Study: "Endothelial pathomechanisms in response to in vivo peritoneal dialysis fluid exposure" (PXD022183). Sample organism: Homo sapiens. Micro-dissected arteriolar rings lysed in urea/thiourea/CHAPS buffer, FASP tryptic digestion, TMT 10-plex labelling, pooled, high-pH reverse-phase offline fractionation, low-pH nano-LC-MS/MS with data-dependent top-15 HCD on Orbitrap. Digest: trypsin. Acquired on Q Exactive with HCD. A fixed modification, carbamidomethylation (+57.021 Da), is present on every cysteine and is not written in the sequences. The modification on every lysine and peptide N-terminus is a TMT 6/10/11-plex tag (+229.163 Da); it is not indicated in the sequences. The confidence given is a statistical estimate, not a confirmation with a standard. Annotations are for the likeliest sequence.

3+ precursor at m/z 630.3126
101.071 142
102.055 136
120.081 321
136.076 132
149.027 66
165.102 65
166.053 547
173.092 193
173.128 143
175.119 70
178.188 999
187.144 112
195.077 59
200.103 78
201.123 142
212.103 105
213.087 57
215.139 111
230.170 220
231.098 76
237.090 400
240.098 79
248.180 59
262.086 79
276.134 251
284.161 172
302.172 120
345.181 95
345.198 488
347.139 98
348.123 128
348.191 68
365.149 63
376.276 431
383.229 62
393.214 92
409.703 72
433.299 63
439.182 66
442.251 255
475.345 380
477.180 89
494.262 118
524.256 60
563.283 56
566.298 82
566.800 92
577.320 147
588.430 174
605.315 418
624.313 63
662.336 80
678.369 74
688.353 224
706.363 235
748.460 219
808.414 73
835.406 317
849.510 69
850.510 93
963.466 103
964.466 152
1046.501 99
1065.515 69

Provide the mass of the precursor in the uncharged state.
Neutral mass: 1887.916 Da; formula: (m/z − 1.00728) × 3.

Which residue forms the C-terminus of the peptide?
Methionine (M)

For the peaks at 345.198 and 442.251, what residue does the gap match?
Difference 97.053, in line with proline (P) (residue mass 97.053).

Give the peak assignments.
{"166.053": "y1 +M(ox)", "237.090": "y2 +A", "365.149": "y3 +Q", "345.198": "b1 +D", "442.251": "b2 +P", "605.315": "b3 +Y", "706.363": "b4 +T", "835.406": "b5 +E", "963.466": "b6 +Q", "173.092": "y2-CH4SO", "347.139": "y3-H2O", "348.123": "y3-NH3", "688.353": "b4-H2O", "1046.501": "b7-H2O", "577.320": "a3", "678.369": "a4", "624.313": "parent-H2O^3", "284.161": "TIS-H2O internal", "302.172": "TIS internal", "348.191": "SLF internal", "101.071": "imm(Q)", "102.055": "imm(E)", "120.081": "imm(F)", "136.076": "imm(Y)", "230.170": "intact tag"}

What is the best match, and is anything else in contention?
DPYTEQTISLFQAM(ox)
Est. probability: 99%